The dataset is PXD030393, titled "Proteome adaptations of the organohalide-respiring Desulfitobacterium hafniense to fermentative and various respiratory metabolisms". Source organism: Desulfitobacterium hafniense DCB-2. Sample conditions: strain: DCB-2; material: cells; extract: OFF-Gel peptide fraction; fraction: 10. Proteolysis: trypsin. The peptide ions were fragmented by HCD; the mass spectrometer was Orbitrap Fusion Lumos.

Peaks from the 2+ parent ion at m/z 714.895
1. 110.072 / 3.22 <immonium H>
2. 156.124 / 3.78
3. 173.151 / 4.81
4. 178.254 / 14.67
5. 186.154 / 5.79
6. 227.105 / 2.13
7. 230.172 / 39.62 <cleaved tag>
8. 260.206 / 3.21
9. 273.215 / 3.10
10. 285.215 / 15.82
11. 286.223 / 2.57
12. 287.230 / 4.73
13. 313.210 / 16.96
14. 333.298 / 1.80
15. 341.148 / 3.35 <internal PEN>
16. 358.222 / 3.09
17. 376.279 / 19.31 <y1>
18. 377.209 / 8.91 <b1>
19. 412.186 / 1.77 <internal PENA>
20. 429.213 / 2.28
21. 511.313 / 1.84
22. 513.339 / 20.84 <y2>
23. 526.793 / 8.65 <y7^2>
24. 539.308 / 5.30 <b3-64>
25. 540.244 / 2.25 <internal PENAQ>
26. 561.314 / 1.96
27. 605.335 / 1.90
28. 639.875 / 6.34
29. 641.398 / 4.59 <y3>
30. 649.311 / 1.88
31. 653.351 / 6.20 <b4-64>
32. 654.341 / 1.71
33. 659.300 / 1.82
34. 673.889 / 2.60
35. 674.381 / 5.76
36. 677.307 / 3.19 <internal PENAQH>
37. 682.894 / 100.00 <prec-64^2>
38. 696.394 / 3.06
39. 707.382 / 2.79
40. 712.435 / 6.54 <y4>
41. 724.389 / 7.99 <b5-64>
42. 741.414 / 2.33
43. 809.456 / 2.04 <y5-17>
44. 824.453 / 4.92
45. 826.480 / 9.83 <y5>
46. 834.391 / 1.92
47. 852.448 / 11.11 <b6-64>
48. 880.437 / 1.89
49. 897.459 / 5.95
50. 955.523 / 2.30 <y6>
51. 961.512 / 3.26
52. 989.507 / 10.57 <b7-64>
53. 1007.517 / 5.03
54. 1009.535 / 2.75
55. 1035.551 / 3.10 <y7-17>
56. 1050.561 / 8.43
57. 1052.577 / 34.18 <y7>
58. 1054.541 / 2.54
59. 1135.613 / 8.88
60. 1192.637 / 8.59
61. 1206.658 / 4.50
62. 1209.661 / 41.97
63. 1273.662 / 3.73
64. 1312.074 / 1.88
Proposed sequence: [TMT6plex]-M[Oxidation]PENAQHK[TMT6plex] (prob. 99%)
Mods: a TMT 6/10/11-plex tag on the N-terminus, oxidation on M1 and a TMT 6/10/11-plex tag on K8; Matched intensity: 58%; Bond coverage: 7 of 7; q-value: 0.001; Source protein: Stage IV sporulation protein A (Dhaf_3378, B8G2P6); Protein's organism: Desulfitobacterium hafniense; Neutral mass: 1427.775 Da